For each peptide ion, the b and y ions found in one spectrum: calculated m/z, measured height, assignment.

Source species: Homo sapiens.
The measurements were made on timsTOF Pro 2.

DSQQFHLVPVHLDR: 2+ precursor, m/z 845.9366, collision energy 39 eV
290.146 | 0.274 "y2";
540.289 | 0.396 "y4";
736.410 | 0.146 "y6";
743.311 | 1.000 "b6";
856.395 | 0.469 "b7";
948.562 | 0.281 "y8";
955.463 | 0.317 "b8";
1232.690 | 0.317 "y10"

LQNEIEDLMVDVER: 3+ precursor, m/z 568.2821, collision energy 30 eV
304.162 | 0.443 "y2";
403.230 | 0.247 "y3";
431.229 | 1.000 "y7^2";
485.235 | 0.361 "b4";
518.257 | 0.652 "y4";
598.320 | 0.342 "b5";
617.325 | 0.874 "y5";
727.362 | 0.070 "b6";
748.366 | 0.797 "y6";
842.389 | 0.519 "b7";
861.450 | 0.671 "y7";
955.473 | 0.329 "b8";
976.477 | 0.443 "y8"

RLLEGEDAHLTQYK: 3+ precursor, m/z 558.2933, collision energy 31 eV
270.145 | 0.360 "y4^2";
310.176 | 0.733 "y2";
383.277 | 0.329 "b3";
395.216 | 1.000 "y6^2";
407.209 | 0.312 "b7^2";
430.735 | 0.312 "y7^2";
438.235 | 0.247 "y3";
488.248 | 0.387 "y8^2";
511.257 | 0.764 "b9^2";
512.319 | 0.253 "b4";
539.282 | 0.281 "y4";
552.770 | 0.134 "y9^2";
567.799 | 0.271 "b10^2";
569.341 | 0.116 "b5";
581.280 | 0.281 "y10^2";
618.323 | 0.431 "b11^2";
652.366 | 0.466 "y5";
682.352 | 0.490 "b12^2";
698.383 | 0.147 "b6";
702.344 | 0.168 "y12^2";
758.886 | 0.205 "y13^2";
763.884 | 0.216 "b13^2";
789.425 | 0.414 "y6";
813.410 | 0.483 "b7";
860.462 | 0.312 "y7";
884.447 | 0.589 "b8";
975.489 | 0.253 "y8";
1021.506 | 0.188 "b9";
1161.553 | 0.034 "y10";
1290.596 | 0.161 "y11"

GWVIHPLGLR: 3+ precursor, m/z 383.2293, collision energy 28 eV
244.108 | 0.220 "b2";
288.203 | 0.021 "y2";
345.224 | 0.151 "y3";
346.714 | 0.044 "y6^2";
458.309 | 0.214 "y4";
555.361 | 1.000 "y5";
692.420 | 0.274 "y6";
805.504 | 0.197 "y7"

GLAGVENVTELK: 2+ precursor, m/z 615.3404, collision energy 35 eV
260.197 | 0.196 "y2";
299.171 | 0.254 "b4";
389.239 | 0.307 "y3";
398.240 | 0.286 "b5";
490.287 | 0.289 "y4";
589.356 | 0.404 "y5";
641.325 | 0.082 "b7";
703.398 | 0.689 "y6";
740.394 | 0.193 "b8";
832.441 | 1.000 "y7";
931.509 | 0.207 "y8";
988.531 | 0.611 "y9";
1059.568 | 0.443 "y10"

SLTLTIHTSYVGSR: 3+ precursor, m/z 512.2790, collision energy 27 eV
319.172 | 0.791 "y3";
418.241 | 0.314 "y4";
453.725 | 0.314 "y8^2";
510.267 | 0.492 "y9^2";
516.303 | 0.855 "b5";
560.791 | 0.742 "y10^2";
581.304 | 0.548 "y5";
608.832 | 0.468 "b11^2";
617.333 | 1.000 "y11^2";
667.857 | 0.831 "y12^2";
668.336 | 0.436 "y6";
724.399 | 0.911 "y13^2";
766.446 | 0.427 "b7";
769.384 | 0.468 "y7";
906.443 | 0.782 "y8";
1120.575 | 0.387 "y10"

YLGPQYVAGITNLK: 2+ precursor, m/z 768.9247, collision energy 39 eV
277.155 | 0.529 "b2";
374.240 | 0.412 "y3";
431.229 | 0.302 "b4";
475.287 | 0.632 "y4";
559.287 | 0.632 "b5";
588.372 | 0.360 "y5";
645.393 | 0.706 "y6";
716.430 | 1.000 "y7";
722.351 | 0.456 "b6";
815.499 | 0.963 "y8";
821.419 | 0.154 "b7";
892.456 | 0.081 "b8";
978.562 | 0.074 "y9";
1106.620 | 0.353 "y10";
1163.609 | 0.838 "b11";
1203.673 | 0.397 "y11";
1260.695 | 0.353 "y12"

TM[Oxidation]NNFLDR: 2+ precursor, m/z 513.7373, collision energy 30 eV
249.090 | 0.121 "b2";
290.146 | 0.172 "y2";
363.133 | 0.152 "b3";
403.230 | 0.217 "y3";
550.298 | 0.446 "y4";
624.245 | 0.049 "b5";
664.341 | 0.271 "y5";
778.384 | 1.000 "y6";
852.356 | 0.070 "b7";
925.420 | 0.087 "y7"

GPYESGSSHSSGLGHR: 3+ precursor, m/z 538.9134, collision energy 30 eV
447.187 | 0.192 "b4";
512.750 | 0.167 "y10^2";
539.305 | 0.121 "y5";
541.260 | 1.000 "y11^2";
584.776 | 0.429 "y12^2";
591.241 | 0.134 "b6";
626.337 | 0.111 "y6";
649.298 | 0.356 "y13^2";
713.369 | 0.189 "y7";
730.829 | 0.429 "y14^2";
779.356 | 0.260 "y15^2";
850.428 | 0.207 "y8";
937.460 | 0.063 "y9";
1081.513 | 0.141 "y11";
1133.449 | 0.116 "b12"

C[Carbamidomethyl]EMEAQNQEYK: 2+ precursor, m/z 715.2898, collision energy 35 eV
310.176 | 0.718 "y2";
439.219 | 0.977 "y3";
567.277 | 0.871 "y4";
621.201 | 0.424 "b5";
681.320 | 0.853 "y5";
749.259 | 0.376 "b6";
809.379 | 1.000 "y6";
863.302 | 0.288 "b7";
991.361 | 0.194 "b8";
1120.403 | 0.259 "b9";
1283.467 | 0.341 "b10"